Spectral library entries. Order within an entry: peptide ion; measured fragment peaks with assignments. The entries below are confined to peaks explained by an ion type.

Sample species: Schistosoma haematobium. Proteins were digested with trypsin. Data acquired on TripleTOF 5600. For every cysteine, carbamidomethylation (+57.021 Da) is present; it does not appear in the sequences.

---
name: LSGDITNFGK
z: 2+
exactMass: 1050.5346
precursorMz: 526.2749
mz: [1051.544, 938.456, 851.425, 848.414, 679.381, 566.288, 549.260, 465.244, 373.171, 351.203, 260.087, 201.121, 173.128, 129.102, 120.080]
intensity: [86, 100, 94, 6, 24, 22, 5, 16, 19, 21, 12, 22, 18, 13, 10]
annotation: ["prec", "y9", "y8", "b8", "y6", "y5", "y5-NH3", "y4", "b4", "y3", "internal SGD", "b2", "a2", "y1-H2O", "immonium F"]
Confidence: almost certain, 99%

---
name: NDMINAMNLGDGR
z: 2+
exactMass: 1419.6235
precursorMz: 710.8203
mz: [1191.578, 1060.523, 947.441, 930.422, 833.396, 762.353, 659.280, 631.318, 614.297, 517.275, 474.200, 404.191, 361.118, 344.092, 343.109, 333.125, 232.140, 230.077, 202.082, 104.053]
intensity: [6, 38, 100, 8, 33, 31, 5, 19, 4, 7, 7, 9, 47, 6, 5, 6, 23, 36, 7, 10]
annotation: ["y11", "y10", "y9", "y9-NH3", "y8", "y7", "b6", "y6", "y6-NH3", "y5", "b4", "y4", "b3", "b3-NH3", "b3-H2O", "a3", "y2", "b2", "a2", "immonium M"]
Confidence: almost certain, 99%

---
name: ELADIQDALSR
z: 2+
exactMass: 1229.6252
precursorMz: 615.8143
mz: [988.517, 917.473, 802.432, 689.366, 672.321, 561.291, 544.264, 524.281, 446.271, 429.194, 428.256, 411.184, 296.162, 262.149, 245.124, 243.135, 225.126, 215.139, 175.120]
intensity: [66, 73, 43, 100, 17, 38, 18, 13, 57, 16, 17, 35, 17, 31, 11, 24, 16, 85, 19]
annotation: ["y9", "y8", "y7", "y6", "y6-NH3", "y5", "y5-NH3", "b5-H2O", "y4", "b4", "y4-H2O", "b4-H2O", "b3-H2O", "y2", "y2-NH3", "b2", "b2-H2O", "a2", "y1"]
Confidence: highly likely, 90%

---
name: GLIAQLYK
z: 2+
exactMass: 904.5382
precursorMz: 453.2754
mz: [735.439, 718.423, 622.354, 551.315, 534.294, 483.297, 476.252, 423.260, 355.234, 313.186, 310.178, 292.164, 284.198, 171.114, 147.114, 143.118, 136.073, 129.102, 101.073]
intensity: [21, 3, 100, 13, 8, 3, 5, 8, 3, 26, 18, 3, 14, 12, 8, 26, 4, 6, 4]
annotation: ["y6", "y6-NH3", "y5", "y4", "y4-NH3", "b5", "internal AQLY", "y3", "b4", "internal IAQ", "y2", "y2-H2O", "b3", "b2", "y1", "a2", "immonium Y", "y1-H2O", "immonium Q"]
Confidence: almost certain, 99%

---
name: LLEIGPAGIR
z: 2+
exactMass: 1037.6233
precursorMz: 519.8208
mz: [925.551, 812.466, 794.468, 683.414, 570.334, 553.307, 526.323, 513.317, 469.305, 345.227, 288.199, 283.139, 227.172, 199.177]
intensity: [5, 100, 8, 14, 95, 11, 9, 27, 11, 11, 5, 10, 34, 22]
annotation: ["y9", "y8", "y8-H2O", "y7", "y6", "y6-NH3", "b5", "y5", "b4", "y3", "y2", "internal GPAG", "b2", "a2"]
Confidence: almost certain, 99%